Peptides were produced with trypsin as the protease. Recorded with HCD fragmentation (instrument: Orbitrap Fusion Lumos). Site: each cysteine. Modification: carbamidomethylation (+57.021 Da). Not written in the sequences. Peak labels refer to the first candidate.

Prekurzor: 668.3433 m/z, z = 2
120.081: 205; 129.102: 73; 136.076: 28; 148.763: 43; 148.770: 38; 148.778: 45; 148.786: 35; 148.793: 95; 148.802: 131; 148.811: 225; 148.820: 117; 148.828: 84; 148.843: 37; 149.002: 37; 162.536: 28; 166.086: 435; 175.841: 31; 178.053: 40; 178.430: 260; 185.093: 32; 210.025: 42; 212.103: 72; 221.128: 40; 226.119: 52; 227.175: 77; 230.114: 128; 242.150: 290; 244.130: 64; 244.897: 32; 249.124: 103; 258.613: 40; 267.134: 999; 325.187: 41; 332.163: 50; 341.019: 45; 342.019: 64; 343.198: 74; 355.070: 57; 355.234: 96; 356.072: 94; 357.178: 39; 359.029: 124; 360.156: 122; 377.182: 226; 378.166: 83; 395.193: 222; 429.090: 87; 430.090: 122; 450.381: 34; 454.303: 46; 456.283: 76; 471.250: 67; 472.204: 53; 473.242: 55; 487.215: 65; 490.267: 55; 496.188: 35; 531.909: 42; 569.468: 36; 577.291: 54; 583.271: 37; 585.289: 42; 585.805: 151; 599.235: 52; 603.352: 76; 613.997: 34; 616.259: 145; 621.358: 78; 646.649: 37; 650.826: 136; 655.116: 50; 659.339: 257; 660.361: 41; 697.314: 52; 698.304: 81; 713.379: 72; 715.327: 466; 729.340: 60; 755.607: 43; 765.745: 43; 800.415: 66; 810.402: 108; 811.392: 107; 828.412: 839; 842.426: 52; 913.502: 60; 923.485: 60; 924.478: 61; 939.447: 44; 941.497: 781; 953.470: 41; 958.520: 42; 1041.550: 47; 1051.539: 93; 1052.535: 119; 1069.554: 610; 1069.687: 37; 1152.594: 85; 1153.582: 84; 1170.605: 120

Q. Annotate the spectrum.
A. immonium F (120.081) | y1 (166.086) | internal-QT-H2O (212.103) | b2-H2O (226.119) | internal-LL (227.175) | internal-QT (230.114) | internal-LQ (242.150) | b2 (244.130) | y2-H2O (249.124) | y2 (267.134) | internal-LQT-H2O (325.187) | internal-LQT (343.198) | internal-LLQ (355.234) | internal-QEV (357.178) | y3-H2O (377.182) | y3-NH3 (378.166) | y3 (395.193) | internal-VLLQ (454.303) | internal-LLQT (456.283) | b8++ (471.250) | internal-DQEV (472.204) | b4 (487.215) | y4-H2O (490.267) | b10-NH3++ (577.291) | b10++ (585.805) | b5-NH3 (599.235) | y5-H2O (603.352) | b5 (616.259) | y5 (621.358) | parent-H2O++ (659.339) | b6-H2O (697.314) | b6-NH3 (698.304) | b6 (715.327) | a7 (800.415) | b7-H2O (810.402) | b7-NH3 (811.392) | b7 (828.412) | a8 (913.502) | b8-H2O (923.485) | b8 (941.497) | b9-H2O (1051.539) | b9-NH3 (1052.535) | b9 (1069.554) | b10-H2O (1152.594) | b10-NH3 (1153.582) | b10 (1170.605)

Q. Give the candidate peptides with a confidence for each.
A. DKDQEVLLQTF
Conf.: 0.98